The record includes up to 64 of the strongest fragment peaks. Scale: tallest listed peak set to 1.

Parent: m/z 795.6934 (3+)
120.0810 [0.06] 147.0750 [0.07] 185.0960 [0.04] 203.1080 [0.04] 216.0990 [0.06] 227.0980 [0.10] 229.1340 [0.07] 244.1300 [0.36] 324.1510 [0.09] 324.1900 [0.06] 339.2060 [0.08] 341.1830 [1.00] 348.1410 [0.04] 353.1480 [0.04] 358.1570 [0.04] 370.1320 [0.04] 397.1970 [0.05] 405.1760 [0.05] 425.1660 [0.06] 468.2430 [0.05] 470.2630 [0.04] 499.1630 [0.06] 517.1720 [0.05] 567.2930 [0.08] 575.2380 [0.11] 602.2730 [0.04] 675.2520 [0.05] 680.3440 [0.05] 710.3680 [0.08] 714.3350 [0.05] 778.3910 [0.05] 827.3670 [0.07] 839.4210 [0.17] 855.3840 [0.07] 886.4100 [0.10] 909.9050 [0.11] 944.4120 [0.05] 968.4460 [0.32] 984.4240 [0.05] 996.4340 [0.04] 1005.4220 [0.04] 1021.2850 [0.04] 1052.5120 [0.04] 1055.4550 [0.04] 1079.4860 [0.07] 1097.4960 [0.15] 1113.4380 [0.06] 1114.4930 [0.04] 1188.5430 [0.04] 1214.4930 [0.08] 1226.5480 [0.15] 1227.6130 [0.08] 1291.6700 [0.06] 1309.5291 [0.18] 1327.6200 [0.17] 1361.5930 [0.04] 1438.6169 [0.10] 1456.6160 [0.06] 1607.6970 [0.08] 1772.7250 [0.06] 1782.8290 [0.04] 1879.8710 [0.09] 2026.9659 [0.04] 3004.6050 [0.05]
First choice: IPIQEEEEEETETNFPEPPQ (0.99)
Modified residues: none
Source protein: B-lymphocyte antigen CD20 (MS4A1, P11836)
Position in protein: 265-284
Species: Homo sapiens
Fragment annotation: 147.0750 y1; 244.1300 y2; 341.1830 y3; 567.2930 y5; 714.3350 y6; 710.3680 b6; 839.4210 b7; 968.4460 b8; 1097.4960 b9; 1226.5480 b10; 1327.6200 b11; 1456.6160 b12; 227.0980 y2-NH3; 324.1510 y3-NH3; 1079.4860 b9-H2O; 1309.5291 b11-H2O; 1438.6169 b12-H2O; 216.0990 int(TN); 339.2060 int(PIQ); 468.2430 int(PIQE); 517.1720 int(EEEE); 120.0810 F immonium

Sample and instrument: Derived from Homo sapiens. The sample: run type: fraction series; strain: IHW09093; material: HLA-homozygous B lymphoblastoid cells; medium: RPMI with 15% fetal bovine serum and sodium pyruvate; extract: HLA-DQ-bound peptides (SPVL3 antibody affinity eluate); fraction: RP-HPLC fraction 21. Protease treatment was omitted before the peptides were measured. Instrument = TripleTOF 5600.